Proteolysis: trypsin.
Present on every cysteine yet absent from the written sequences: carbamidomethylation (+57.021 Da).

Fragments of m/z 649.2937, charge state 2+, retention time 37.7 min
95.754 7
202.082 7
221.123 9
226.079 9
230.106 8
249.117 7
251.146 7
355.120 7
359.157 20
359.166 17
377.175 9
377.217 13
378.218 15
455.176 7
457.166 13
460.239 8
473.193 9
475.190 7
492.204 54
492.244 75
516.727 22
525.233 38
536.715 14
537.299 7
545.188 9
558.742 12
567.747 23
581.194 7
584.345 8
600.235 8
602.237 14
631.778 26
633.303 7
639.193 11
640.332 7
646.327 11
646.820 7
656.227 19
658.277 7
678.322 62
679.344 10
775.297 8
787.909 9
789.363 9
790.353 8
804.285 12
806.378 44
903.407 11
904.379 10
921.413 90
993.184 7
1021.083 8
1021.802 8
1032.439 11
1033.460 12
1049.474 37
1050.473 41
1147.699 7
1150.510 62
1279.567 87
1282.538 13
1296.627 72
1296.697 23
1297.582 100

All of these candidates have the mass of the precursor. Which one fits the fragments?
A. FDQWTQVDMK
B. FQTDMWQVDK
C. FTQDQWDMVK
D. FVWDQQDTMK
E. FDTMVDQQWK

Pick C, FTQDQWDMVK.

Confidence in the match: 0.99
Peak identities: {"y3": 377.22, "y4": 492.24, "y5": 678.32, "y6": 806.38, "y7": 921.41, "y8": 1049.47, "y8^2": 525.23, "y9": 1150.51, "b2": 249.12, "b3": 377.18, "b4": 492.20, "y6-17": 789.36, "y7-17": 904.38, "y8-17": 1032.44, "y8-17^2": 516.73, "b3-18": 359.17, "a2": 221.12, "parent": 1297.58, "internal TQDQ": 473.19, "y8+i": 1050.47}